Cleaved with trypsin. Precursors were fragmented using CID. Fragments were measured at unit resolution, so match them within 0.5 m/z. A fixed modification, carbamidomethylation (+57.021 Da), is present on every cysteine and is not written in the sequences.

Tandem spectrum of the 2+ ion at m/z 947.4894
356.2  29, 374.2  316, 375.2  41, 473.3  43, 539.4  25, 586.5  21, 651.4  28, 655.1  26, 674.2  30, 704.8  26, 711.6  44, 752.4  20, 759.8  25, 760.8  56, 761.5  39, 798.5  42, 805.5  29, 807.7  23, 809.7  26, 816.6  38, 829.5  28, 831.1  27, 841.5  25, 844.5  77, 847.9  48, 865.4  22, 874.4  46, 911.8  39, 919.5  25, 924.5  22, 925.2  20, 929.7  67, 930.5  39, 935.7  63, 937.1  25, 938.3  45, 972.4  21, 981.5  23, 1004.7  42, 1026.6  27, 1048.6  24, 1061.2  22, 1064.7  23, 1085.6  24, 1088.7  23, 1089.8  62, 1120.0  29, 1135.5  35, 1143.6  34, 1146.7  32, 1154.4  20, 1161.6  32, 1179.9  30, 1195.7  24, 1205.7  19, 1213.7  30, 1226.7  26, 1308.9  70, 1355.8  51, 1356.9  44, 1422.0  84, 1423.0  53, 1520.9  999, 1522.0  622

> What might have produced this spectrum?
LVLNVGYSHPVEIVPEE [high]

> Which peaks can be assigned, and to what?
1520.9 (b14) | 1522.0 (b14 isotope) | 374.2 (y3) | 1422.0 (b13) | 1308.9 (b12) | 1423.0 (b13 isotope) | 1355.8 (y12) | 1356.9 (y12 isotope) | 473.3 (y4) | 375.2 (y3 isotope) | 1179.9 (b11) | 829.5 (b8-NH3) | 539.4 (b5) | 1048.6 (y9) | 586.5 (y5)